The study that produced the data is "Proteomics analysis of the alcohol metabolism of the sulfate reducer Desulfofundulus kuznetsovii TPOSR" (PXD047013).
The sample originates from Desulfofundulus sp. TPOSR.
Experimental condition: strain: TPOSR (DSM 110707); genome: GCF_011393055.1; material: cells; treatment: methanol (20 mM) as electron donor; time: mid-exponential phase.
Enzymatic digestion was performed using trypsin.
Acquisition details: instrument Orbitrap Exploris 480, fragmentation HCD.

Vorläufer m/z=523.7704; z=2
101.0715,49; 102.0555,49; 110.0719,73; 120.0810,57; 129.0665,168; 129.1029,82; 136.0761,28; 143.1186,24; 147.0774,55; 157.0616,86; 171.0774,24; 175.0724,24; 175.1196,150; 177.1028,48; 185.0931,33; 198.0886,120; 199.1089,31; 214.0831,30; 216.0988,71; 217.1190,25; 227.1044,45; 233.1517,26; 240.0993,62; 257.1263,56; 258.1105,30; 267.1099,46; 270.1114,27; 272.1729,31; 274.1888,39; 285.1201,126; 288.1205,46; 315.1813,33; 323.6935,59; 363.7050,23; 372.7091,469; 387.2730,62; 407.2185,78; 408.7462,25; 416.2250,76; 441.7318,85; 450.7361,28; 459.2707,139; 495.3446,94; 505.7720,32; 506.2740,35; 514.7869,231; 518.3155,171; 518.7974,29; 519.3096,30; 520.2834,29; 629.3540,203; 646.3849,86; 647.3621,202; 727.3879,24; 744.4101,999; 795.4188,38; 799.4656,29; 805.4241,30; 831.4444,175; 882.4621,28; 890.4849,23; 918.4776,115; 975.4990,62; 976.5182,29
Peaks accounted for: 101.0715 is a2 | 102.0555 is imm E | 129.0665 is b2 | 147.0774 is internal SS-CO | 157.0616 is internal SS-H2O | 175.0724 is internal SS | 175.1196 is y1 | 185.0931 is internal SP | 198.0886 is b3-H2O | 199.1089 is internal PE-CO | 216.0988 is b3 | 227.1044 is internal PE | 274.1888 is y2 | 285.1201 is b4-H2O | 363.7050 is y6-H2O^2 | 372.7091 is y6^2 | 387.2730 is y3 | 407.2185 is y7-H2O^2 | 416.2250 is y7^2 | 450.7361 is y8-H2O^2 | 518.3155 is y4 | 647.3621 is y5 | 727.3879 is y6-NH3 | 744.4101 is y6 | 831.4444 is y7 | 918.4776 is y8 | 975.4990 is y9
Candidate sequences: {"AGSSPEMLVR": "almost certain, 99%"}
Chemical formula: C43H75N13O15S; Explained intensity: 64%; Backbone bonds with an ion: 9 of 9; Order taken from the database: none